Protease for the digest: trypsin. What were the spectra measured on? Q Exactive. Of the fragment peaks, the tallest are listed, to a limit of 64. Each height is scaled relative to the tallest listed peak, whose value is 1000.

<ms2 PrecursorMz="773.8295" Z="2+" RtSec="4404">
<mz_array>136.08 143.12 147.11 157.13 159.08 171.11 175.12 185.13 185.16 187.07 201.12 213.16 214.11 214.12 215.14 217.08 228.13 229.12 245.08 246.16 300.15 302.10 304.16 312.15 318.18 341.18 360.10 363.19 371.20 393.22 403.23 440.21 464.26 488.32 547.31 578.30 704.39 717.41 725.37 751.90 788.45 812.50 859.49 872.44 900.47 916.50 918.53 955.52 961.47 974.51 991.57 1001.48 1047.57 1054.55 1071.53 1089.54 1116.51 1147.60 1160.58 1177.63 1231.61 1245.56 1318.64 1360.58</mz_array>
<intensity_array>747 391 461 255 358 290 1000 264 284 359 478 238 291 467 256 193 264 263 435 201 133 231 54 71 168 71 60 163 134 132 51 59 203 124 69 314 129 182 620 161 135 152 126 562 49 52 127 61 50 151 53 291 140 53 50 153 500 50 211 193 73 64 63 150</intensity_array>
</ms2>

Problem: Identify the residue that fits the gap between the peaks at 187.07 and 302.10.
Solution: The gap comes to 115.03. The residue that fits is aspartate (D), residue mass 115.03.

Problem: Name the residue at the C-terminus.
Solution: R, arginine.

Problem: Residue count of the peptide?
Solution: The peptide is 13 residues long.

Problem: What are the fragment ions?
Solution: 159.08: a2 | 175.12: y1 | 187.07: b2 | 246.16: y2 | 302.10: b3 | 360.10: internal DED | 363.19: y6^2+ | 393.22: y3 | 464.26: y4 | 578.30: y5 | 725.37: y6 | 872.44: y7 | 1001.48: y8 | 1116.51: y9 | 1245.56: y10 | 1360.58: y11

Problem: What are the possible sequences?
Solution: GEDEDEFFNAFAR
Match confidence: 0.99
Lower-ranked matches: nothing close

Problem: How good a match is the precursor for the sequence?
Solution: Calculated m/z 773.8259 implies an error of +4.7 ppm.

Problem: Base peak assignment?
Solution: That's y1 at m/z 175.12, in other words the last residue (R), charge 1+.

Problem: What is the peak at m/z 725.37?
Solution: m/z 725.37 is identified as y6, representing the last 6 residues (FNAFAR), charge 1+.

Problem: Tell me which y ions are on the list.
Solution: y1, y2, y3, y4, y5, y6, y7, y8, y9, y10 and y11.